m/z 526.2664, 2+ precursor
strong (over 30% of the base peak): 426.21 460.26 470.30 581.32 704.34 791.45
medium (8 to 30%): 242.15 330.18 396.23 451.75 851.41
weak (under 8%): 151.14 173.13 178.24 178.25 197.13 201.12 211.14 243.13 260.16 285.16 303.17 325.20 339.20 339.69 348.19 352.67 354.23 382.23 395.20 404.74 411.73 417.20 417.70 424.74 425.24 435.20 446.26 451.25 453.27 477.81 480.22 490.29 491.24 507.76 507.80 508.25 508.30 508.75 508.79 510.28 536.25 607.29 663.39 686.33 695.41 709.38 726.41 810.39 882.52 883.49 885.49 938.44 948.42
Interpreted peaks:
704.34 → y(7)
426.21 → y(8)^2+
330.18 → b(3)-H2O
851.41 → y(8)
938.44 → y(9)
352.67 → y(7)^2+
201.12 → b(2)
435.20 → y(4)
607.29 → y(6)
348.19 → b(3)
536.25 → y(5)
686.33 → y(7)-H2O
173.13 → a(2)
417.20 → y(8)-H2O^2+
First choice: ISFPATGCQK 0.99
Formula: C46H74N12O14S
Error: +1.4 ppm
Matched intensity: 34%
Backbone bonds with an ion: 6 of 9
From protein: Small ribosomal subunit protein eS6 (RPS6, P62753)
Position in protein: 5-14
Protein's organism: Homo sapiens
Measured neutral mass: 1050.518 Da
Order not fixed by the main ion series: G7-K10

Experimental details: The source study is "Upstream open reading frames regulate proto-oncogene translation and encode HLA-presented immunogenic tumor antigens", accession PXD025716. The origin of the sample is Homo sapiens. Sample details: material: CD34-enriched hematopoietic progenitor cells from mobilized blood; clinical group: benign (no hematological malignancy); extract: HLA class I peptides (W6/32 immunoaffinity); method: nano-LC-MS/MS, Orbitrap Fusion Lumos, CID, positive. Measurement was carried out with no protease digestion. The peptide ions were fragmented by CID.